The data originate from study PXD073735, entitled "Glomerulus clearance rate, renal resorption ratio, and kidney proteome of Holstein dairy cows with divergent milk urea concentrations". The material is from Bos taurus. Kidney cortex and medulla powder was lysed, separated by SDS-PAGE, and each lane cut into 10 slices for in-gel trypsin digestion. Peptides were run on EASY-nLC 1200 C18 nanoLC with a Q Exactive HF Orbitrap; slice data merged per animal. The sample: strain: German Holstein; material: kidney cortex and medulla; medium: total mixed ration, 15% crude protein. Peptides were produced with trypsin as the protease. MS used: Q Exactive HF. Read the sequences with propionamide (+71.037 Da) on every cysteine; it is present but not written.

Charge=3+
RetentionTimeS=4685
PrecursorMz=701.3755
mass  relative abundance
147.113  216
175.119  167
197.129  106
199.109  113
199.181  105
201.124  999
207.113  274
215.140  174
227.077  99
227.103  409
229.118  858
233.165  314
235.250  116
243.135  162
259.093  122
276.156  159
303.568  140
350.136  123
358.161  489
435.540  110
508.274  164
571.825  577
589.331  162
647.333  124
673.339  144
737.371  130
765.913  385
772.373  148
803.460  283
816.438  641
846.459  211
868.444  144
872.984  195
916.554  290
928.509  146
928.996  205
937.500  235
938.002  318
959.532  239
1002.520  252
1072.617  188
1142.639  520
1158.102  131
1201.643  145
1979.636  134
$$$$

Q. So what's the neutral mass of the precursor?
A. In daltons, 2101.105, from (m/z − 1.00728) × 3.

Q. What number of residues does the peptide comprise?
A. Length: 18 residues.

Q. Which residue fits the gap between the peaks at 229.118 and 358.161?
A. They sit 129.043 apart, and that matches glutamate (E) (residue mass 129.043).

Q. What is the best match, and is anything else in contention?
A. VEELTTDLEILKAEIEEK (very high, 99%)

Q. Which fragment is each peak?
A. 147.113 is y1, 197.129 is internal-LT-H2O, 201.124 is a2, 215.140 is internal-LT, 229.118 is b2, 243.135 is internal-EL, 259.093 is internal-EE, 276.156 is y2, 358.161 is b3, 647.333 is y5, 673.339 is b6, 765.913 is y13++, 816.438 is y14++, 846.459 is y7, 872.984 is y15++, 928.509 is y16-H2O++, 928.996 is y16-NH3++, 937.500 is y16++, 938.002 is y16++ isotope, 959.532 is y8, 1072.617 is y9

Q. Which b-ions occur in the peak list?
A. b2, b3 and b6.

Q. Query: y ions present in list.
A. y1, y2, y5, y7, y8, y9, y13, y14, y15 and y16.

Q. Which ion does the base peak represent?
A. Ion a2 is the peak at m/z 201.124: the first 2 residues (VE), charge 1+, minus CO.

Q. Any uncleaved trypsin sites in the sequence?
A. Yes; the enzyme missed 1, after K12.